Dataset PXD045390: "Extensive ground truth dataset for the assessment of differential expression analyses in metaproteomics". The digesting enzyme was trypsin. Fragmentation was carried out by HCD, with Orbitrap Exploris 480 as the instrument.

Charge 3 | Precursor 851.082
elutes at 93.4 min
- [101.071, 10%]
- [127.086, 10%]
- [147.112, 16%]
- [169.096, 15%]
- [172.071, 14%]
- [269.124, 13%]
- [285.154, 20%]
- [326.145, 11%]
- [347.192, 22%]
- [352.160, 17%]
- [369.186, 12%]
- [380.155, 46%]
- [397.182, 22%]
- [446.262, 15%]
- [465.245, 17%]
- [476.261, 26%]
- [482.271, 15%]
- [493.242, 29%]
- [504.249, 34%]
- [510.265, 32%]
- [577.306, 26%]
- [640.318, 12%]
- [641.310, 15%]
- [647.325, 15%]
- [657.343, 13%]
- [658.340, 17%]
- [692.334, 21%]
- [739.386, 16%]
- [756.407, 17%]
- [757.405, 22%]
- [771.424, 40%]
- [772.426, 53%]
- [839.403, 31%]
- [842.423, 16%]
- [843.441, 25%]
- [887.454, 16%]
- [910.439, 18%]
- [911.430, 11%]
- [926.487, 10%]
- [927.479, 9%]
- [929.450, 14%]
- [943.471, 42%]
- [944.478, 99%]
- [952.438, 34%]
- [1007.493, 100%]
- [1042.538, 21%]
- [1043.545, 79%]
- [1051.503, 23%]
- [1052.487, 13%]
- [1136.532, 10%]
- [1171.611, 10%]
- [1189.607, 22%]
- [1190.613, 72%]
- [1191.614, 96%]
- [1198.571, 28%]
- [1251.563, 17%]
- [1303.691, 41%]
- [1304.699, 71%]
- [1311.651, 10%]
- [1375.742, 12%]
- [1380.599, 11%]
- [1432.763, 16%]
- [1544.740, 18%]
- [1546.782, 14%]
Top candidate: NGLPHQPVTVQEDEPAFDTPFGR
Posterior probability: 0.99
Modified residues: none
Formula: C113H167N31O37
Intensity explained: 25%
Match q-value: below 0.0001
Observed mass: 2550.224 Da
Order not fixed by the main ion series: N1-G2, P4-Q6, P7-V8, T9-Q11, P20-R23
Peak annotations: 101.071 [immonium Q], 172.071 [b2], 285.154 [b3], 476.261 [y4], 504.249 [y9^2], 577.306 [y5], 647.325 [b6], 692.334 [y6], 839.403 [y7], 843.441 [b8], 910.439 [y8], 926.487 [b9-18], 1007.493 [y9], 1136.532 [y10], 1171.611 [b11], 1251.563 [y11], 1380.599 [y12], 1544.740 [b14]
Likely also present: GPNGALFVGDPEVVAEK [z=2] - 147.112 [y1], 269.124 [b3], 326.145 [b4], 347.192 [y3], 397.182 [b5], 446.262 [y4], 510.265 [b6], 771.424 [y7], 943.471 [y9], 1042.538 [y10], 1189.607 [y11]